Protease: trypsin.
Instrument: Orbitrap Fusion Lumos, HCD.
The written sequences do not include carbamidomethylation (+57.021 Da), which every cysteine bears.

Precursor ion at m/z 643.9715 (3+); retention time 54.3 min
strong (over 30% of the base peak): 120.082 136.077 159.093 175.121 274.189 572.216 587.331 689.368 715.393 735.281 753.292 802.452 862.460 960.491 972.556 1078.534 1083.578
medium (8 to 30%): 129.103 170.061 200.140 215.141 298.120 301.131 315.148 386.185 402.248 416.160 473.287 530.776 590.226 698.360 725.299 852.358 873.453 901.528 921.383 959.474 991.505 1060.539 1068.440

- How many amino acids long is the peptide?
  A total of 16 residues.

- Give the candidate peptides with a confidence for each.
  HYDSSYVSEFQNANLR (confidence 99%)

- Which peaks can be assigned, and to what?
  120.082: imm(F), 136.077: imm(Y), 175.121: y1, 301.131: b2, 402.248: y3, 416.160: b3, 473.287: y4, 572.216: b5-H2O, 587.331: y5, 590.226: b5, 698.360: y6-NH3, 715.393: y6, 725.299: a6, 735.281: b6-H2O, 753.292: b6, 852.358: b7, 862.460: y7, 921.383: b8-H2O, 991.505: y8, 1068.440: b9, 1078.534: y9
Probable second peptide in the scan: WQAVLAQTDVR, charge 2, m/z 643.85; its peaks: 274.189: y2, 315.148: b2, 386.185: b3, 689.368: y6, 802.452: y7, 972.556: y9